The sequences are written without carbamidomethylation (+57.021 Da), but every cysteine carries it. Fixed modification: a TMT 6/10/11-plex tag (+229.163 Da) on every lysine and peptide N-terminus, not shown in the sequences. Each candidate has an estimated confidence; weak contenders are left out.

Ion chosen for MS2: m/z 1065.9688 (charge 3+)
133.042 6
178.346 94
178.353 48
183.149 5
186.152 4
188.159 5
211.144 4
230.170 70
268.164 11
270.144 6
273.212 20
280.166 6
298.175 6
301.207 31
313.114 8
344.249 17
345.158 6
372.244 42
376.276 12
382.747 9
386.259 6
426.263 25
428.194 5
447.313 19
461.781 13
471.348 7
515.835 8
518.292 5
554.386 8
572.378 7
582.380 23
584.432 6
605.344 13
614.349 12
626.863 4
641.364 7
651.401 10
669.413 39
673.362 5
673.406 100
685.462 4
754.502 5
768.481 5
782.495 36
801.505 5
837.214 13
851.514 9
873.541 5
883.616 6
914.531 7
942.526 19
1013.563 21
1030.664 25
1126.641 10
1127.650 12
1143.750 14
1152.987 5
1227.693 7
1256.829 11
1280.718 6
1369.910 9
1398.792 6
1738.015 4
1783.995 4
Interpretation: AAPLSLCALTAVDQSVLLLKPEAK - very high
Theoretical neutral mass: 3194.8921 Da | Error: -2.4 ppm | Cleavages seen: 16 of 23 | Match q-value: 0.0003 | Protein match: Pregnancy zone protein (Pzp, Q61838) | Location: 588-611 | Protein's organism: Mus musculus | Precursor neutral mass: 3194.885 Da
Ion assignments: 673.406 is y4+, 230.170 is whole tag, 372.244 is b2+, 669.413 is b5+, 782.495 is b6+, 301.207 is b1+, 1030.664 is y5+, 582.380 is b4+, 1013.563 is b8+, 273.212 is a1+, 447.313 is y2+, 942.526 is b7+, 344.249 is a2+, 1143.750 is y6+, 376.276 is y1+, 1127.650 is b9+ M+1, 1256.829 is y7+, 1126.641 is b9+, 651.401 is b5-H2O+, 1369.910 is y8+, 515.835 is y5++, 554.386 is a4+, 1227.693 is b10+, 572.378 is y6++, 471.348 is internal LK, 914.531 is a7+, 133.042 is imm(C(cam)), 298.175 is internal PLS, 345.158 is internal LCA, 280.166 is y3-NH3++, 1280.718 is b11-H2O+, 584.432 is internal LLK, 754.502 is a6+, 183.149 is internal PL-CO, 685.462 is y8++, 211.144 is internal PL

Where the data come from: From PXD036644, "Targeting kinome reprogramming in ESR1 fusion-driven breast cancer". The study covers Homo sapiens and Mus musculus. Conditions of this sample: material: patient-derived xenograft tumor; clinical group: ER-positive breast cancer; fraction: 04. Cleaved with trypsin. Instrument: LTQ Orbitrap; fragmentation: HCD.